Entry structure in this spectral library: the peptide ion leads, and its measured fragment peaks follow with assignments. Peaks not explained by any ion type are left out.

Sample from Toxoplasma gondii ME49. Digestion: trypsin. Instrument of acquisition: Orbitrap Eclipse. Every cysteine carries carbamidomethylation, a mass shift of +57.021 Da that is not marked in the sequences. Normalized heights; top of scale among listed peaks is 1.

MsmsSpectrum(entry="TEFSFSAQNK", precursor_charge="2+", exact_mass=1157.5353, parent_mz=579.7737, masses=np.array([84.0440, 101.0707, 102.0549, 120.0805, 129.1016, 147.1125, 159.0762, 203.1023, 207.1125, 213.0862, 231.0975, 235.1079, 243.1094, 244.1282, 261.1556, 360.1551, 364.1636, 371.2038, 372.1870, 378.1671, 382.1793, 389.2152, 447.1855, 460.2510, 465.2013, 530.2560, 547.2836, 694.3524, 763.3792, 764.3560, 781.3834, 910.4386, 911.4238, 928.4510, 1039.4872]), heights=np.array([0.045, 0.056, 0.041, 0.361, 0.106, 0.044, 0.065, 1.000, 0.124, 0.046, 0.851, 0.124, 0.036, 0.035, 0.162, 0.030, 0.039, 0.079, 0.127, 0.061, 0.029, 0.098, 0.044, 0.180, 0.030, 0.037, 0.414, 0.417, 0.054, 0.040, 0.710, 0.073, 0.062, 0.978, 0.038]), ion=["imm. E-H2O", "imm. Q", "imm. E", "imm. F", "y1-H2O", "y1", "int(SA)", "a2", "int(FS-CO)", "b2-H2O", "b2", "int(FS)", "int(QN)", "y2-NH3", "y2", "b3-H2O", "int(FSF-H2O)", "y3-H2O", "y3-NH3", "b3", "int(FSF)", "y3", "b4-H2O", "y4", "b4", "y5-NH3", "y5", "y6", "y7-H2O", "y7-NH3", "y7", "y8-H2O", "y8-NH3", "y8", "y9-H2O"])
Confidence: 99%